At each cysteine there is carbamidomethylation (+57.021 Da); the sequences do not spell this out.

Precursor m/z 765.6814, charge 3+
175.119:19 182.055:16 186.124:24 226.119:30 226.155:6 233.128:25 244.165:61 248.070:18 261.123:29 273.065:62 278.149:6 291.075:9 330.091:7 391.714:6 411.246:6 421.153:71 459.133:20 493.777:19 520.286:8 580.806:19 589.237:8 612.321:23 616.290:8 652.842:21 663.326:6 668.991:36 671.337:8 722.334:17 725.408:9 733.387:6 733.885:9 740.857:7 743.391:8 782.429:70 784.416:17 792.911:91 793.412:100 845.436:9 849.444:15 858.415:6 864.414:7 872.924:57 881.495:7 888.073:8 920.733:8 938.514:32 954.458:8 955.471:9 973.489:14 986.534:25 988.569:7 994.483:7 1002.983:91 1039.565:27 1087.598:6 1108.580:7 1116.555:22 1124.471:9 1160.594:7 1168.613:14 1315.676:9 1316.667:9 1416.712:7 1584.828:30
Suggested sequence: (+43.01)-SCPYCPATFETGVGLSNHVR
How sure: firm
Not ruled out: nothing close
Chemical formula: C97H147N29O32S2
Theoretical neutral mass: 2294.0208 Da
Explained intensity: 62%
Protein match: Zinc finger protein 644 (ZNF644, Q9H582)
Location: 964-983
Precursor neutral mass: 2294.022 Da
Residues the ladder does not order: P6-A7, S16-N17, H18-V19
Peak labels:
175.119 19 y1
182.055 16 ?
186.124 24 ?
226.119 30 ?
226.155 6 ?
233.128 25 PY-CO internal
244.165 61 ?
248.070 18 ?
261.123 29 PY internal
273.065 62 b2-H2O
278.149 6 ?
291.075 9 b2
330.091 7 ?
391.714 6 y7++
411.246 6 y3
421.153 71 CPY internal
459.133 20 ?
493.777 19 ?
520.286 8 y10++
580.806 19 ?
589.237 8 ?
612.321 23 y5
616.290 8 ?
652.842 21 ?
663.326 6 ?
668.991 36 y18+++
671.337 8 ?
722.334 17 y19+++
725.408 9 y6
733.387 6 ?
733.885 9 ?
740.857 7 ?
743.391 8 ?
782.429 70 y7
784.416 17 ?
792.911 91 y15++
793.412 100 y15++ 13C
845.436 9 ?
849.444 15 ?
858.415 6 ?
864.414 7 y16-NH3++
872.924 57 y16++
881.495 7 y8
888.073 8 ?
920.733 8 ?
938.514 32 y9
954.458 8 y17++
955.471 9 ?
973.489 14 ?
986.534 25 ?
988.569 7 ?
994.483 7 ?
1002.983 91 y18++
1039.565 27 y10
1087.598 6 ?
1108.580 7 ?
1116.555 22 ?
1124.471 9 ?
1160.594 7 ?
1168.613 14 y11
1315.676 9 y12
1316.667 9 ?
1416.712 7 y13
1584.828 30 ?

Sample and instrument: The sample was obtained from Homo sapiens. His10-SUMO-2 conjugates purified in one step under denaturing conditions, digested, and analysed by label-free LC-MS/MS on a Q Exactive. Sample details: strain: U2OS; treatment: hydroxyurea; time: 24 h; extract: His10-SUMO-2 conjugate purification (denaturing). The protease here was trypsin. These are HCD spectra.